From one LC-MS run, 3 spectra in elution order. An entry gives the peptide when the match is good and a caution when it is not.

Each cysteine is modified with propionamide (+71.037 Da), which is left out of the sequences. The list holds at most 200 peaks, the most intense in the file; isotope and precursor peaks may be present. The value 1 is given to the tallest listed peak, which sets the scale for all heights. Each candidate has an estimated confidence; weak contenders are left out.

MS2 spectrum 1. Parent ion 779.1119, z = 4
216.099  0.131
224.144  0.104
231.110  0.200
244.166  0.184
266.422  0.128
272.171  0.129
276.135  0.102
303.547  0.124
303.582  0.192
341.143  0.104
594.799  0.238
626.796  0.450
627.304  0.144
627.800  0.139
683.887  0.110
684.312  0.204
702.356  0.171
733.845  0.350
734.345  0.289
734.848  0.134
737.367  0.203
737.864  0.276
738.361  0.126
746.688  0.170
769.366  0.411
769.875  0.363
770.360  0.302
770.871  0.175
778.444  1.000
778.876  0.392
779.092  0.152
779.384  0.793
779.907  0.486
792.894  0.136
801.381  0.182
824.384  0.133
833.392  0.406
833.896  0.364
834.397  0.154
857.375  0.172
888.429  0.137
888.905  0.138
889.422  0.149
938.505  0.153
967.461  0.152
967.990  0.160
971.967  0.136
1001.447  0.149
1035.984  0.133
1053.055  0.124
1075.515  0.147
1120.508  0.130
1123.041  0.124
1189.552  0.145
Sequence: GQLGNWMSPAEFQQAVDERFPGCM(+15.99)LGR via the M+2 peak - fair; alternatively GQLGNWMSPAEFQQAVDERFP(+15.99)GCMLGR via the M+2 peak - speculative
The fragments leave the site open.
Interpreted peaks for the first candidate:
y(8) 967.461
y(10)++ 626.796
y(11)++ 684.312
y(12)++ 733.845
y(13)++ 769.366
y(14)++ 833.392
y(19)+++ 746.688
y(10)-CH4SO++ 594.799
y(13)-CH4SO++ 737.367
y(14)-H2O++ 824.384
y(15)-H2O++ 888.429
y(15)-NH3++ 888.905
y(12)++ 13C 734.345
y(12)++ 13C2 734.848
y(13)-CH4SO++ 13C 737.864
y(13)-CH4SO++ 13C2 738.361
y(13)++ 13C 769.875
y(14)++ 13C 833.896
y(14)++ 13C2 834.397

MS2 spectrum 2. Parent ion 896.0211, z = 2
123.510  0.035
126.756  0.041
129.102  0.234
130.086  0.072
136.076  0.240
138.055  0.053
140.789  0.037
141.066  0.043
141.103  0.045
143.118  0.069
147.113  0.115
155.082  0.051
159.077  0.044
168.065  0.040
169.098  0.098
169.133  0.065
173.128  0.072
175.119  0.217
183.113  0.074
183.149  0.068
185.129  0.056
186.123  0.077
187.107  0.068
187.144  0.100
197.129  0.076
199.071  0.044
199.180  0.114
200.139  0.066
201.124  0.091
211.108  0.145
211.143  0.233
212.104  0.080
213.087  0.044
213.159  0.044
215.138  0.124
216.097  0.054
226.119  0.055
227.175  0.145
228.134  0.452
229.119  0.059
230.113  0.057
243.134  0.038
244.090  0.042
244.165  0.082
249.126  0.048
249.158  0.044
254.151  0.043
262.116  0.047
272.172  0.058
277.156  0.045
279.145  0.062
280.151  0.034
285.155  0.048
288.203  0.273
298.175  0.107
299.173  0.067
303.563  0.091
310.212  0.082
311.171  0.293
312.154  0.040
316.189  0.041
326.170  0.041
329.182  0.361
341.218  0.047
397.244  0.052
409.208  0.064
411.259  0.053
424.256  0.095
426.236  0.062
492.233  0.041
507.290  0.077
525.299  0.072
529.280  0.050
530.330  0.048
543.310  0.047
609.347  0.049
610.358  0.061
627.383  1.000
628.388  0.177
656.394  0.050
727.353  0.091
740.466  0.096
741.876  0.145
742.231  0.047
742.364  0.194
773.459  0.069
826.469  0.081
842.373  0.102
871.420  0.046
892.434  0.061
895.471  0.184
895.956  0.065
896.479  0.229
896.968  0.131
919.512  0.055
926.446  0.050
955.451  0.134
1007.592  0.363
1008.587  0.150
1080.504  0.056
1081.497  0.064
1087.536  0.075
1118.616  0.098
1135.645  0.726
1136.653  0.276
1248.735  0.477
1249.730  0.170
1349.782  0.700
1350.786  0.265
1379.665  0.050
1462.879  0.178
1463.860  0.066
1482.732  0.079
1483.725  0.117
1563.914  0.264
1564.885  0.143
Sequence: VQTLTLQD(-18.01)GLIPLEIR - good
Explained intensity: 60%
Protein match: Methanethiol oxidase (SELENBP1, Q2KJ32)
Interpreted peaks:
y(1) 175.119
y(2) 288.203
y(4) 530.330
y(5) 627.383
y(6) 740.466
y(9) 1007.592
y(10) 1135.645
y(11) 1248.735
y(12) 1349.782
y(13) 1462.879
y(14) 1563.914
b(2) 228.134
b(3) 329.182
b(5) 543.310
b(6) 656.394
y(5)-NH3 610.358
y(10)-NH3 1118.616
y(14)-H2O++ 773.459
b(2)-NH3 211.108
b(3)-H2O 311.171
b(3)-NH3 312.154
b(4)-H2O 424.256
b(5)-H2O 525.299
a(2) 200.139
IP-CO internal 183.149
TL-CO internal 187.144
TL-H2O internal 197.129
LI-CO internal 199.180
IP internal 211.143
QT-H2O internal 212.104
TL internal 215.138
LI internal 227.175
QT internal 230.113
LE internal 243.134
TLT-H2O internal 298.175
TLT internal 316.189
y(5) 13C 628.388
y(9) 13C 1008.587
y(10) 13C 1136.653
y(11) 13C 1249.730
y(12) 13C 1350.786

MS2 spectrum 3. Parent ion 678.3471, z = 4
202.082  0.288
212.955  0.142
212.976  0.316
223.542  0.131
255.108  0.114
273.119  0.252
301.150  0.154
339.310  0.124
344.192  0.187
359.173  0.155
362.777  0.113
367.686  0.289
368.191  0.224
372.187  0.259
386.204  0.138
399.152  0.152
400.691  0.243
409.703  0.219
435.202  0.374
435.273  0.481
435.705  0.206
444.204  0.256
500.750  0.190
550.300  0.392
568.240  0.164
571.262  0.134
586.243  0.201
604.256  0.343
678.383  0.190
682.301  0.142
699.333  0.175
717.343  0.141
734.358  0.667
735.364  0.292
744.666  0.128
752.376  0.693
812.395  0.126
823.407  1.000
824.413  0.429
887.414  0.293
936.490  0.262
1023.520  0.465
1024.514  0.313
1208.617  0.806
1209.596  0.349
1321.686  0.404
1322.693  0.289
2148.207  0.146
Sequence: QDATSTITSIASNVIGQSLAW(+15.99)DFIR - tentative
Interpreted peaks:
y(3) 435.273
y(4) 550.300
y(5) 752.376
y(6) 823.407
y(7) 936.490
y(8) 1023.520
y(10) 1208.617
y(11) 1321.686
b(6) 604.256
b(7) 717.343
y(5)-H2O 734.358
y(5)-H2O++ 367.686
b(4)-NH3 399.152
b(6)-H2O 586.243
b(7)-H2O 699.333
b(9)-H2O 887.414
SN internal 202.082
ASN-H2O internal 255.108
ASN internal 273.119
SNV internal 301.150
ASNV internal 372.187
IASN internal 386.204
y(5)-H2O++ 13C 368.191
y(5)-H2O 13C 735.364
y(6) 13C 824.413
y(11) 13C 1322.693

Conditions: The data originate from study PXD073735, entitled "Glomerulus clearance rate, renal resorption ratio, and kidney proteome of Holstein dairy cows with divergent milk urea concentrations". The sample under study is from Bos taurus. Kidney cortex and medulla powder was lysed, separated by SDS-PAGE, and each lane cut into 10 slices for in-gel trypsin digestion. Peptides were run on EASY-nLC 1200 C18 nanoLC with a Q Exactive HF Orbitrap; slice data merged per animal. Sample details: strain: German Holstein; material: kidney cortex and medulla; medium: total mixed ration, 15% crude protein. Peptides were produced with trypsin as the protease. The instrument in this experiment was Q Exactive HF.